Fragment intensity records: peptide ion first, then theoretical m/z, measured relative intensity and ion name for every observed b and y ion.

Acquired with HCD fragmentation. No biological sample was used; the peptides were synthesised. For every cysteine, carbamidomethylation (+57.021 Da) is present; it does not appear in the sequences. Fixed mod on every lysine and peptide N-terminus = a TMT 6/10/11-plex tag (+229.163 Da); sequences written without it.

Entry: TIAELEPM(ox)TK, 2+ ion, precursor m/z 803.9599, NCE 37
331.2179 656 b1+
376.2757 537 y1+
444.3019 477 b2+
477.3234 283 y2+
515.3391 418 b3+
644.3817 939 b4+
721.4116 313 y4+
757.4657 611 b5+
850.4542 45 y5+
886.5083 999 b6+
963.5382 30 y6+
983.5611 45 b7+
1092.5808 30 y7+
1163.6179 30 y8+

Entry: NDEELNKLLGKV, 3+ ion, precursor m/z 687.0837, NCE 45
344.2131 340 b1+
459.2401 999 b2+
475.3441 170 y2+
532.3656 719 y3+
558.3995 90 y6++
588.2827 430 b3+
615.4209 40 y7++
645.4497 440 y4+
651.3587 390 b7++
671.9630 70 y8++
707.9008 180 b8++
717.3253 629 b4+
736.4843 50 y9++
758.5338 250 y5+
764.4427 70 b9++
792.9535 50 b10++
801.0056 60 y10++
830.4093 230 b5+
858.5190 30 y11++
944.4523 290 b6+

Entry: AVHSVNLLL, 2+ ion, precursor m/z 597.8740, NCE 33
245.1860 20 y2+
312.6870 80 b4++
362.2212 80 b5++
400.2757 20 b2+
419.2426 999 b6++
475.7847 519 b7++
532.3267 40 b8++
537.3347 30 b3+
624.3667 20 b4+
723.4351 20 b5+
837.4780 20 b6+